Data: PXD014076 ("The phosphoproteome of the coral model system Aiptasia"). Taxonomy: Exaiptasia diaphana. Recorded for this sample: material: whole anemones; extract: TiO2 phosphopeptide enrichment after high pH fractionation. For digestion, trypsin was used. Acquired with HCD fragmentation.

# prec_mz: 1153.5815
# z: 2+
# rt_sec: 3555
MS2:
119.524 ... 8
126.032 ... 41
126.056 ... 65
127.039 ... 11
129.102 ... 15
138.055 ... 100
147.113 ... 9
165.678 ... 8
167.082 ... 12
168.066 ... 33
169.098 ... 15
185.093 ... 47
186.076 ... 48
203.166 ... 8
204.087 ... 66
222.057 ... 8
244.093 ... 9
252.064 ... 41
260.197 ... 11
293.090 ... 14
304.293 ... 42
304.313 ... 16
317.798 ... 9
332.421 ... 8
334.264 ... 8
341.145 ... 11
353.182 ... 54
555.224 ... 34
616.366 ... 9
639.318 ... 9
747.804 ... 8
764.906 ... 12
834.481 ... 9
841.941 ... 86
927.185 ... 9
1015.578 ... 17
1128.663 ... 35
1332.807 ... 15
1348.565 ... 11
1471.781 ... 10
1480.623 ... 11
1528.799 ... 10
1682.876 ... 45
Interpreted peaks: y1 at 147.113, y2 at 260.197, y5 at 616.366, y9 at 1015.578, y10 at 1128.663, y13 at 1471.781, y14 at 1528.799, y14++ at 764.906, y16 at 1682.876, y16++ at 841.941, y1-H2O at 129.102, int PSPA at 353.182, int PGGPMD at 555.224
Hits:
1. GDVPSPAPGGPMDINTALQEVLK: 90%
Mods: none; From protein: 40S ribosomal protein S12 (A0A913WST4); Location: 7-29; Taxon: Exaiptasia diaphana; Termini: one end was not made by the enzyme; Order not shown by the fragments: G1-A7, P8-G9, P11-D13, N15-L18, Q19-V21